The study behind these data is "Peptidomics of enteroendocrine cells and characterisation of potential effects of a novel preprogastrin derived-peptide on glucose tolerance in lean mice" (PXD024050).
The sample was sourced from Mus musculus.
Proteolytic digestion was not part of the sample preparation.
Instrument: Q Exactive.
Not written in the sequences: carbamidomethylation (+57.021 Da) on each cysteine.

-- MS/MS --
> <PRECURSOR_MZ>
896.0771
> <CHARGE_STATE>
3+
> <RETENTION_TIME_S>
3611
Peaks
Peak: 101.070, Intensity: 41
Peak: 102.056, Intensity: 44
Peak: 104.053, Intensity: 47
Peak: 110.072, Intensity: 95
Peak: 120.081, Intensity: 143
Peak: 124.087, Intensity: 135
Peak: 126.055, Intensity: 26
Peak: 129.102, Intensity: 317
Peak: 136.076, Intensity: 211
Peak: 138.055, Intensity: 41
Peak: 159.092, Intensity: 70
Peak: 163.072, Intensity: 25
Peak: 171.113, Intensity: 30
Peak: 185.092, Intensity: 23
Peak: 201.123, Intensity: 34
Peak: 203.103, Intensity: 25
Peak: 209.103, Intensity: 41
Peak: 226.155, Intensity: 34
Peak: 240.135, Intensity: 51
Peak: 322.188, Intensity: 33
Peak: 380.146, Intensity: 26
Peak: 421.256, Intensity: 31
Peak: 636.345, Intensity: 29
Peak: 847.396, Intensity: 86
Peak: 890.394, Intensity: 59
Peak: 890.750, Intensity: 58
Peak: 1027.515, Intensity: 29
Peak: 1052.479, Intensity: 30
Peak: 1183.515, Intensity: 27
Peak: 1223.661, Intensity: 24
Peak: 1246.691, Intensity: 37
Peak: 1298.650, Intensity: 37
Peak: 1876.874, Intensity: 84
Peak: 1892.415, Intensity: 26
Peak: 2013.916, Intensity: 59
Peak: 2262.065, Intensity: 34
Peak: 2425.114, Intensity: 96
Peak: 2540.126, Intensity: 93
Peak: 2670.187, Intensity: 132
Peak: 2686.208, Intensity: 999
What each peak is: precursor = 2686.208 | immonium Y = 136.076 | immonium F = 120.081 | b(19) = 2425.114 | immonium H = 110.072 | b(15) = 1876.874 | immonium W = 159.092 | precursor-NH3^3+ = 890.394 | immonium M = 104.053 | immonium E = 102.056 | b(18) = 2262.065 | b(4) = 421.256 | b(9) = 1052.479 | b(6) = 636.345 | b(10) = 1183.515
Top candidate: HGIITNWDDMEKIWHHTFYNE (highly likely)
Mods: none | Elemental formula: C123H168N32O35S | Theoretical neutral mass: 2685.2071 Da | Intensity explained: 58% | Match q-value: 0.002 | Neutral mass: 2685.209 Da